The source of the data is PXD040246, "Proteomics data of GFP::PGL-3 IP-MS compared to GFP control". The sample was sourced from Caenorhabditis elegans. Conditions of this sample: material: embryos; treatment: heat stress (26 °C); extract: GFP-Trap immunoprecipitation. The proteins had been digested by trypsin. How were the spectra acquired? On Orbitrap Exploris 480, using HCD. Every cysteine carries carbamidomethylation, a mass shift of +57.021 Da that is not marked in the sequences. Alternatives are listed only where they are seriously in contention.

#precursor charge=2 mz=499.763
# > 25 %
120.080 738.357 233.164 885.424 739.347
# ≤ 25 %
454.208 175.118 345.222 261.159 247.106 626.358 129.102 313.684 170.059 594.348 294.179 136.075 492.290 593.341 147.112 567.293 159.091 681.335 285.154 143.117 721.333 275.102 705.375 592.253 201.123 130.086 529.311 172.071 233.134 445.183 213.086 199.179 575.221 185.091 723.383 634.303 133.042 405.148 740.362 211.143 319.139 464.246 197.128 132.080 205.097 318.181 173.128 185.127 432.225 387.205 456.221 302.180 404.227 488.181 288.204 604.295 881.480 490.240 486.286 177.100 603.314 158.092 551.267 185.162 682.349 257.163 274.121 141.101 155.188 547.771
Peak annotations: 120.080 is immonium F | 129.102 is y1-H2O+ | 130.086 is y1-NH3+ | 133.042 is immonium C(cam) | 147.112 is y1+ | 172.071 is int(GN) | 177.100 is int(FG-CO) | 205.097 is int(FG) | 233.164 is a2+ | 261.159 is b2+ | 274.121 is int(LC) | 285.154 is int(GNL) | 294.179 is y2+ | 318.181 is b3+ | 319.139 is int(FGN) | 404.227 is a4+ | 432.225 is b4+ | 445.183 is int(GNLC) | 454.208 is y3+ | 567.293 is y4+ | 681.335 is y5+ | 721.333 is y6-NH3+ | 738.357 is y6+ | 885.424 is y7+
Candidates, best first:
1. LFGNLCFK (90%)
Mods: only the fixed ones | Formula: C47H71N11O11S | Theoretical neutral mass: 997.5055 Da | Explained intensity: 61% | Backbone bonds with an ion: 7 of 7 | Protein match: LIM domain-containing protein unc-97 (unc-97, P50464) | Protein positions: 259-266 | Order taken from the database: none